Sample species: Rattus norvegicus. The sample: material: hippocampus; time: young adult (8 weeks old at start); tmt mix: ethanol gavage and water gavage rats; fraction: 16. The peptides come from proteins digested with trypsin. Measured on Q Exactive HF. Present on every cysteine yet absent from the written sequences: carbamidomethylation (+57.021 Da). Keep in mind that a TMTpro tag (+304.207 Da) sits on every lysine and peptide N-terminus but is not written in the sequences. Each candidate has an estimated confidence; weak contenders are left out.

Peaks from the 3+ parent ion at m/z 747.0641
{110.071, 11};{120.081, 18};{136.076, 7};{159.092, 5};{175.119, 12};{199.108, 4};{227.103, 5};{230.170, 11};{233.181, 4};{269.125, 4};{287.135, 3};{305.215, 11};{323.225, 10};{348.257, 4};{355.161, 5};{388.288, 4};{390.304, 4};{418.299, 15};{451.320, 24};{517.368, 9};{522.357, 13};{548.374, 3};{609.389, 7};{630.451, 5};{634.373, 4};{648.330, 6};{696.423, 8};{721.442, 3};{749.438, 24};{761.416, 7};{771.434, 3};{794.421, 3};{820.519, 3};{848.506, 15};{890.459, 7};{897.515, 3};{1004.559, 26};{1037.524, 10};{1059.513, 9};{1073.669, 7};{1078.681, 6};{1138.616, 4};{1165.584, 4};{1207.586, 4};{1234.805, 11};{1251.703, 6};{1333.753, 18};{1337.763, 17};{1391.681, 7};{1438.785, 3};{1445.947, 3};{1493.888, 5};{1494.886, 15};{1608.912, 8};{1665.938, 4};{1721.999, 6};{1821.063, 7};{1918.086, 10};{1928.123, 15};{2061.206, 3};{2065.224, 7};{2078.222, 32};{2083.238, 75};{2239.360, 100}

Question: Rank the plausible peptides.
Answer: LTTEVPEQFEIAESVSR
ID confidence: confident, 99%
Runners-up: nothing close

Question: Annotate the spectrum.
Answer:
| m/z | ion |
|---|---|
| 120.081 | F immonium |
| 175.119 | y_1 |
| 305.215 | intact tag |
| 390.304 | a_1 |
| 418.299 | b_1 |
| 648.330 | y_6 |
| 721.442 | a_4 |
| 749.438 | b_4 |
| 761.416 | y_7 |
| 848.506 | b_5 |
| 890.459 | y_8 |
| 1037.524 | y_9 |
| 1165.584 | y_10 |
| 1391.681 | y_12 |

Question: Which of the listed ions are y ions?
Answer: y1, y6, y7, y8, y9, y10 and y12.